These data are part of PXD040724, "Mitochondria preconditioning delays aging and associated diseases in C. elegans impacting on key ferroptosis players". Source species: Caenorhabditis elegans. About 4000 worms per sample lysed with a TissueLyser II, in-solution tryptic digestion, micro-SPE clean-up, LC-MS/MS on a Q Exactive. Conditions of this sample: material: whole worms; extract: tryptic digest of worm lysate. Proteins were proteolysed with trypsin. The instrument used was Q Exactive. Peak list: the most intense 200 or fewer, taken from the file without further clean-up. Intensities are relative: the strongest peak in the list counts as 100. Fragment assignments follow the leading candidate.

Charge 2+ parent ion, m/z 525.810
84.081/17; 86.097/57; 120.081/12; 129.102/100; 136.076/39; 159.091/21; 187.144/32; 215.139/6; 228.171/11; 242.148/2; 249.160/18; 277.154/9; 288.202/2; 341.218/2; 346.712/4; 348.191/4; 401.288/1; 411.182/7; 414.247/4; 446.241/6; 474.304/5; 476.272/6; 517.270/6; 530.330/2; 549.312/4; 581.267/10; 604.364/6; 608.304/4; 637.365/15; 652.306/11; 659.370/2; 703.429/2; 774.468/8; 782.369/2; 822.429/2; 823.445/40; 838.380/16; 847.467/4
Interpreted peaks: 288.20 y2+ +LR, 474.30 y4+ +SV, 637.37 y5+ +Y, 823.45 y6+ +W, 476.27 y7++ +K, 228.17 b2+ +VK, 414.25 b3+ +W, 84.08 imm K-NH3, 86.10 imm L/I, 136.08 imm Y, 159.09 imm W
Call: VKWYSVLR (confidence 0.99)
Calculated mass: 1049.6022 Da
Cleavages seen: 5 of 7
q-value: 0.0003
Order not fixed by the main ion series: S5-V6, L7-R8
Another precursor seems to contribute: QTYEEIIR (2+), giving 401.29 y3+, 530.33 y4+, 659.37 y5+, 822.43 y6+